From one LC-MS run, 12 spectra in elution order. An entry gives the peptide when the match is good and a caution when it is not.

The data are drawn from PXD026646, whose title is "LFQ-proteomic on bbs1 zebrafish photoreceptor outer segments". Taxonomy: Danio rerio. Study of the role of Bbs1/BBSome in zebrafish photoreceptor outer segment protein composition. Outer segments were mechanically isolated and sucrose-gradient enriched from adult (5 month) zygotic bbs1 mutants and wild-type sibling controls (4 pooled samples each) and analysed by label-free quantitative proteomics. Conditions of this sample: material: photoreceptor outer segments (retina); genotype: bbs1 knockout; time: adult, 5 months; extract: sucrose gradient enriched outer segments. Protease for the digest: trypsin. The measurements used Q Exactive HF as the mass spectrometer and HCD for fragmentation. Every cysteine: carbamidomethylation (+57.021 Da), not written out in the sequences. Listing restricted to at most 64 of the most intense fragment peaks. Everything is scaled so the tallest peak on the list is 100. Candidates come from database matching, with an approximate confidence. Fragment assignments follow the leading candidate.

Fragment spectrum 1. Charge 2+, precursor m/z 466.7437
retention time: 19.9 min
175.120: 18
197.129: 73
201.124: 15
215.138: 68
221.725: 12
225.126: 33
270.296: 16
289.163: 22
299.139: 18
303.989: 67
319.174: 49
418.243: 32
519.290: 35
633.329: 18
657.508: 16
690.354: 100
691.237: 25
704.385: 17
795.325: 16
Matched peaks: y1 175.120 | internal-TV 201.124 | a2 215.138 | b2-H2O 225.126 | y3 319.174 | y4 418.243 | y5 519.290 | y6 633.329 | y7 690.354
Interpretation: EIGNTVSGR
Chance of being right: 99%
Also possible: none close
Bond coverage: 6 of 8; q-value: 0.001

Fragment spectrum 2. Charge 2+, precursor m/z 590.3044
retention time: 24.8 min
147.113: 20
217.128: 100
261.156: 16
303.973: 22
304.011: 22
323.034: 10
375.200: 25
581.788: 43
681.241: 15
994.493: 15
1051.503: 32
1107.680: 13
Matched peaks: y1 147.113 | y3 261.156 | y4 375.200 | precursor-NH3++ 581.788 | y9 994.493 | y10 1051.503
Interpretation: KGDEYVINGGK
Chance of being right: 99%
Also possible: none close
Bond coverage: 5 of 10; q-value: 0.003

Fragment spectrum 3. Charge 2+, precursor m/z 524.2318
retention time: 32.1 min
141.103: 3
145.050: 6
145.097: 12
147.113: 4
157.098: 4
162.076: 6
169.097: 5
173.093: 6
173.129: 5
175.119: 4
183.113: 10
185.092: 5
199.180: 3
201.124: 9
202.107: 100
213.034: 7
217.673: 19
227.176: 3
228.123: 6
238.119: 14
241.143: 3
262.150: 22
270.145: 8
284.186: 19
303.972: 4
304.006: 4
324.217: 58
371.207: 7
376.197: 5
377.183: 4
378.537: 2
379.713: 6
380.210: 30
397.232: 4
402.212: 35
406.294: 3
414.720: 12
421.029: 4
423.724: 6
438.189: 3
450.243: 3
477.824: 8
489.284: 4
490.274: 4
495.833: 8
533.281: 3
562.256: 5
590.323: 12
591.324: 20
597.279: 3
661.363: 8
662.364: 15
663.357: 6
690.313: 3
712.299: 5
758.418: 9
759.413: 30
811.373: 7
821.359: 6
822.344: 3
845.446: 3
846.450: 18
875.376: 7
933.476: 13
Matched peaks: a2 145.097 | b2 173.093 | y1 175.119 | y6++ 438.189 | y3 450.243 | y4-CH4SO 533.281 | y4 597.279 | y5 712.299 | y6-CH4SO 811.373 | y6 875.376
Interpretation: TAYDM(+15.99)FQR
Chance of being right: 90%
Also possible: none close
Bond coverage: 5 of 7; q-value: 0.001
Likely interfering peptide: LSSPATLNSR (2+), giving b2 201.124 | y2 262.150 | y5 590.323 | y6 661.363 | y7 758.418 | y8 845.446

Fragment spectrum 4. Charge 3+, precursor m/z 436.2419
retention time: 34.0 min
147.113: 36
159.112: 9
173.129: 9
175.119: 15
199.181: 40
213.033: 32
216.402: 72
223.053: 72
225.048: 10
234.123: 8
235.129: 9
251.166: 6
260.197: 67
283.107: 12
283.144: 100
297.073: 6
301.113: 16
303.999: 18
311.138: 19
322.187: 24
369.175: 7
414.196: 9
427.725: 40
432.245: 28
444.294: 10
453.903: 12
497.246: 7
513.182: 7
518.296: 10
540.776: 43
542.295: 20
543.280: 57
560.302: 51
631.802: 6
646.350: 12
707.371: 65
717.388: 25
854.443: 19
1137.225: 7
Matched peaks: y1 175.119 | a2 199.181 | b6-H2O++ 322.187 | y7++ 427.725 | y4 518.296 | y9++ 540.776 | y5 646.350 | y6 717.388 | y7 854.443
Interpretation: LLPEHAQTLER
Chance of being right: 99%
Also possible: none close
Bond coverage: 6 of 10; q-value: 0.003

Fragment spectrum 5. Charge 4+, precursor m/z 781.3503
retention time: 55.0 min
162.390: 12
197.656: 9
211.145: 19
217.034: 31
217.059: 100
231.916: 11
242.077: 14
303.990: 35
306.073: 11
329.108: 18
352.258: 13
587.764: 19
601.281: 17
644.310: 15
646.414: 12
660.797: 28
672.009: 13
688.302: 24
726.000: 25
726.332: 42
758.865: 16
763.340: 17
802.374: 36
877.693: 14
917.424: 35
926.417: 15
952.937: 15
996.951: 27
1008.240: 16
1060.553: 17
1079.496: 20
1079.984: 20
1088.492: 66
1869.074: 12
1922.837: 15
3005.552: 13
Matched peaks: b3-H2O 242.077 | b4-H2O 329.108 | y10++ 587.764 | internal-PIMMQ 601.281 | y11++ 644.310 | b7 688.302 | y20+++ 726.000 | y20+++ isotope 726.332 | y13++ 758.865 | y14++ 802.374 | y16++ 917.424 | y17++ 952.937 | y20-H2O++ 1079.496 | y20-NH3++ 1079.984 | y20++ 1088.492
Interpretation: DGSSPIMMQPSSATESTQLTADSHHTSYR
Chance of being right: 90%
Also possible: none close
Bond coverage: 8 of 28; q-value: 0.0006

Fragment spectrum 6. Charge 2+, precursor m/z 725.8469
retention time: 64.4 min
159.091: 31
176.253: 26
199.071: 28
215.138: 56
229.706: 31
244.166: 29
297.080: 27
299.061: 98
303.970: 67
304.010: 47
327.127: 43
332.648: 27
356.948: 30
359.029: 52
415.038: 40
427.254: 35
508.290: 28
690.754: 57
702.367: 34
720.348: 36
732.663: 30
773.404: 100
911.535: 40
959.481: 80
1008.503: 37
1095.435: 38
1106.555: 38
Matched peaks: imm. W 159.091 | b2-H2O 199.071 | b3-H2O 327.127 | y4 508.290 | y6 702.367 | y7 773.404 | y8 959.481 | y9 1106.555
Interpretation: DTQFWAGHYGIR
Chance of being right: 90%
Also possible: none close
Bond coverage: 5 of 11; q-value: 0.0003

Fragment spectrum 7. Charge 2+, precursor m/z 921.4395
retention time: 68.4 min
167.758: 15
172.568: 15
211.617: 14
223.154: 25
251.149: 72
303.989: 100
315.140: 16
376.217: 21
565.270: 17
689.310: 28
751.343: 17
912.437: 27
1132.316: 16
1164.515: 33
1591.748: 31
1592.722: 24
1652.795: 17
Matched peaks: a2 223.154 | b2 251.149 | y4 376.217 | b5 565.270 | precursor-H2O++ 912.437 | y10 1164.515
Interpretation: HLADQLGFEYYEASAK
Chance of being right: 90%
Also possible: none close
Bond coverage: 4 of 15; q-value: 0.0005

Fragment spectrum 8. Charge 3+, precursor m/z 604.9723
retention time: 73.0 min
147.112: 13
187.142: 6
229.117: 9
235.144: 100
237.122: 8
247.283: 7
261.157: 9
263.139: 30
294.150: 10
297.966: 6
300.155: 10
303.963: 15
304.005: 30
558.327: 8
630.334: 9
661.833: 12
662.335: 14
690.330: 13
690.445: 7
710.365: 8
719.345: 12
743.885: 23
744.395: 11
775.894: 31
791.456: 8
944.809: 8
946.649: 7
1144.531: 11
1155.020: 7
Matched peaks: y1 147.112 | internal-LD 229.117 | a2 235.144 | b2 263.139 | y2 294.150 | internal-LDA 300.155 | y11++ 661.833 | y11++ isotope 662.335 | y12++ 719.345 | y13-CH4SO++ 743.885 | y13++ 775.894
Interpretation: YVLDAAQTHIYMLM(+15.99)K
Chance of being right: 70%
Also possible: YVLDAAQTHIYM(+15.99)LMK, probability 20%
Localization is not certain.

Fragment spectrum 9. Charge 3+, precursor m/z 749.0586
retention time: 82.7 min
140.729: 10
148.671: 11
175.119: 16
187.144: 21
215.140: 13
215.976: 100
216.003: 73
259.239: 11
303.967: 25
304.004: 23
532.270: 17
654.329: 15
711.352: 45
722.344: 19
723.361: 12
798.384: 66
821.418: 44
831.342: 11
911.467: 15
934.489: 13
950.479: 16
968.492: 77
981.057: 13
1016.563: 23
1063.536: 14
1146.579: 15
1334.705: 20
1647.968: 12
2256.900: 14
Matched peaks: y1 175.119 | internal-TL-CO 187.144 | internal-TL 215.140 | b10++ 532.270 | y6 654.329 | y7 711.352 | b7 722.344 | y8 798.384 | b8 821.418 | y9 911.467 | b9 934.489 | y10-H2O 950.479 | y10 968.492 | b10 1063.536 | b11-H2O 1146.579 | b13 1334.705
Interpretation: VDHGAEIVIETLGLSGGTSPHR
Chance of being right: 90%
Also possible: none close
Bond coverage: 10 of 21; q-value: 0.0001

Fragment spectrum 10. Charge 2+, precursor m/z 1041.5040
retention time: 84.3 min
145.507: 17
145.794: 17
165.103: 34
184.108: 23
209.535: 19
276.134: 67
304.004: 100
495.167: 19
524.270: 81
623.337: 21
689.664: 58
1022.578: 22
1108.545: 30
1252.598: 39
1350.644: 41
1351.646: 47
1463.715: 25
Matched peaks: b2 276.134 | y4 524.270 | y5 623.337 | y9 1108.545 | y11 1350.644 | y11 isotope 1351.646 | y12 1463.715
Interpretation: FQVDELNQDEQLVTFEK
Chance of being right: 90%
Also possible: none close
Bond coverage: 6 of 16; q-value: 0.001

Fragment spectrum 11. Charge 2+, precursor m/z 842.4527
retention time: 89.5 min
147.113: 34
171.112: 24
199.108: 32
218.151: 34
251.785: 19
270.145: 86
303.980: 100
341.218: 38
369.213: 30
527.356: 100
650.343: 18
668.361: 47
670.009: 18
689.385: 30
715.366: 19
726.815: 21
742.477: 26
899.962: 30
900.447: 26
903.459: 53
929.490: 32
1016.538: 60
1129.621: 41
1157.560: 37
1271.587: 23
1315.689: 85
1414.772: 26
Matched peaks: y1 147.113 | a2 171.112 | b2 199.108 | y2 218.151 | b3 270.145 | a4 341.218 | b4 369.213 | y5 527.356 | b7-H2O 650.343 | b7 668.361 | y8 903.459 | y9 1016.538 | y10 1129.621 | b11 1157.560 | y12 1315.689 | y13 1414.772
Interpretation: TPAVGELLCTDPLVAK
Chance of being right: 99%
Also possible: none close
Bond coverage: 9 of 15; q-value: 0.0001

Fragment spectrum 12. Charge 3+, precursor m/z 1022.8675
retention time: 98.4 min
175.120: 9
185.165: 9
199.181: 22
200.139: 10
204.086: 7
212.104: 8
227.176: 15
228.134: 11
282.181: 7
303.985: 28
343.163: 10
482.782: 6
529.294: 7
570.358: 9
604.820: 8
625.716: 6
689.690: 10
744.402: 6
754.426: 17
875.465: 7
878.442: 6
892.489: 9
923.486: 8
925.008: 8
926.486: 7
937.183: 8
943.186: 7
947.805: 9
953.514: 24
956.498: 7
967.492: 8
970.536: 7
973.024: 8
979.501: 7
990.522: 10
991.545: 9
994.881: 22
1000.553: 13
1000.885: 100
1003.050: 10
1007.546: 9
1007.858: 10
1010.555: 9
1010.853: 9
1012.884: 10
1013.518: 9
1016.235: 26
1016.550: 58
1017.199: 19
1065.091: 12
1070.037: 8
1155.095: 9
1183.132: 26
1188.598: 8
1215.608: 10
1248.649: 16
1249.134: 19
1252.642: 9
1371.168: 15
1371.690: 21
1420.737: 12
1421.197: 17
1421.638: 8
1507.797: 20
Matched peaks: a2 199.181 | b2 227.176 | y5 529.294 | y15++ 875.465 | y16++ 925.008 | y17++ 953.514 | y18++ 1003.050 | precursor-NH3+++ 1017.199 | y22++ 1183.132 | y23++ 1248.649 | y26++ 1371.168 | y27++ 1420.737 | y13 1507.797
Interpretation: LIVGGMMGSSEVGVELPFQLMHPKPDAVK
Chance of being right: 90%
Also possible: none close
Bond coverage: 10 of 28; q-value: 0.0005